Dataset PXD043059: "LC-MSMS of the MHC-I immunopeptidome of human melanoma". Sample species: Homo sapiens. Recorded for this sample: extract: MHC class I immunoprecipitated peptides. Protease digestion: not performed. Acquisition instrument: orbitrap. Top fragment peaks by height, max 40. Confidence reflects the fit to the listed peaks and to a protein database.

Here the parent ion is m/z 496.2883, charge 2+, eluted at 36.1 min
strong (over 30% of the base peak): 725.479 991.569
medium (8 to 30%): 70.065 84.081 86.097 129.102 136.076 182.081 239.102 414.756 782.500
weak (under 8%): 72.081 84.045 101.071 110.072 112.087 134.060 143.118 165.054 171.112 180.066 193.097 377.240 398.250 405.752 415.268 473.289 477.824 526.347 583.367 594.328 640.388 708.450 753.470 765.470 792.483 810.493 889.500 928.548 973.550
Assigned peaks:
* 182.081 = y1 +Y
* 239.102 = y2 +G
* 594.328 = y6
* 398.250 = b3 +RLQ
* 526.347 = b4 +K
* 583.367 = b5 +G
* 640.388 = b6 +G
* 753.470 = b7 +L
* 377.240 = b7++
* 810.493 = b8 +G
* 405.752 = b8++
* 792.483 = b8-H2O
* 725.479 = a7
* 782.500 = a8
* 991.569 = precursor
* 84.045 = immonium Q-NH3
* 84.081 = immonium K-NH3
* 86.097 = immonium L/I
* 101.071 = immonium Q
* 112.087 = immonium R-NH3
* 136.076 = immonium Y
Match: RLQKGGLGY
Probability correct: 99%
Formula: C44H74N14O12 | Monoisotopic mass: 990.5611 Da | Precursor mass error: +1.0 ppm | Protein's organism: Homo sapiens | Measured neutral mass: 990.562 Da | Order not fixed by the main ion series: R1-Q3